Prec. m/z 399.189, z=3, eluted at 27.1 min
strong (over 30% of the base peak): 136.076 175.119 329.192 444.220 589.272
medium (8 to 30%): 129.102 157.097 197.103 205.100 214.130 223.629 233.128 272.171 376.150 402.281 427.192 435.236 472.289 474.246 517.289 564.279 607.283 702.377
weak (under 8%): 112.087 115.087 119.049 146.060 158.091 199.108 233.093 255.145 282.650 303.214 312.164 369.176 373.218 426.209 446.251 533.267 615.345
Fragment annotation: 175.119 y1+ +R, 272.171 y2+ +P, 329.192 y3+ +G, 444.220 y4+ +N[+0.9840], 607.283 y5+ +Y, 214.130 b2+ +GR, 474.246 b4+ +PY, 589.272 b5+ +D, 158.091 y1-NH3+, 255.145 y2-NH3+, 312.164 y3-NH3+, 426.209 y4-H2O+, 427.192 y4-NH3+, 197.103 b2-NH3+, 446.251 a4+, 376.150 internal-PYD, 112.087 imm(R-NH3), 136.076 imm(Y)
Match: GRPYDYN[+0.9840]GPR
Certainty: 99%
Lower-ranked matches: none
Modifications: deamidation on N7
Theoretical neutral mass: 1194.5418 Da
Intensity explained: 70%
Bond coverage: 7 of 9
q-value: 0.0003
Protein: Protein disulfide-isomerase A4 (PDIA4, P13667)
Protein's organism: Homo sapiens
Order not fixed by the main ion series: G1-R2, P3-Y4

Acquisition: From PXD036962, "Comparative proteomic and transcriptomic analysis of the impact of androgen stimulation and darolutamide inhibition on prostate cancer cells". The sample comes from Homo sapiens. Sample details: strain: VCaP; material: prostate cancer cell line. The proteins were cleaved with trypsin. These are HCD spectra acquired on Q Exactive Plus.